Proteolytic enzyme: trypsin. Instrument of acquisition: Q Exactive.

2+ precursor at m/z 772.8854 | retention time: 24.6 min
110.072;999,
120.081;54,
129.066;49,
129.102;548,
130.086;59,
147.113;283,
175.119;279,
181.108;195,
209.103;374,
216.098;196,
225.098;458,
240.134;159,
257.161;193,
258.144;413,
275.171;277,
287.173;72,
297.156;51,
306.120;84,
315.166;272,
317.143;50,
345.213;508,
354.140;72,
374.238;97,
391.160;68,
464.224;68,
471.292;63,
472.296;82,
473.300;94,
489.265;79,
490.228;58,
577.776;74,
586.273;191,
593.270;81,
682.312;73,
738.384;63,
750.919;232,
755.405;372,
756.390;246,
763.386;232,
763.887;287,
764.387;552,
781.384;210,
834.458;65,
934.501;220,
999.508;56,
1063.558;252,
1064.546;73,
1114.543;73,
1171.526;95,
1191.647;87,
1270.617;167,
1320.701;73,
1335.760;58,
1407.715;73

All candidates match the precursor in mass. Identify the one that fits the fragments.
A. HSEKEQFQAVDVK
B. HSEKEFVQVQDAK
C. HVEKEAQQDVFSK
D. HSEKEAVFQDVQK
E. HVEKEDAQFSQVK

Candidate D, HSEKEAVFQDVQK. Match counts for b and y ions: 8 for A, 8 for B, 2 for C, 17 for D and 5 for E.

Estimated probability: 0.99
Peak identities: {"110.072": "imm(H)", "120.081": "imm(F)", "129.102": "y1-H2O", "130.086": "y1-NH3", "147.113": "y1", "225.098": "b2", "257.161": "y2-H2O", "258.144": "y2-NH3", "275.171": "y2", "354.140": "b3", "374.238": "y3", "391.160": "internal-FQD", "464.224": "b4-H2O", "489.265": "y4", "490.228": "internal-VFQD", "586.273": "b10²⁺", "593.270": "b5-H2O", "682.312": "b6", "763.386": "b7-H2O", "763.887": "p-H2O²⁺", "764.387": "y6", "781.384": "b7", "934.501": "y8", "1063.558": "y9", "1171.526": "b10", "1191.647": "y10", "1270.617": "b11", "1320.701": "y11", "1407.715": "y12"}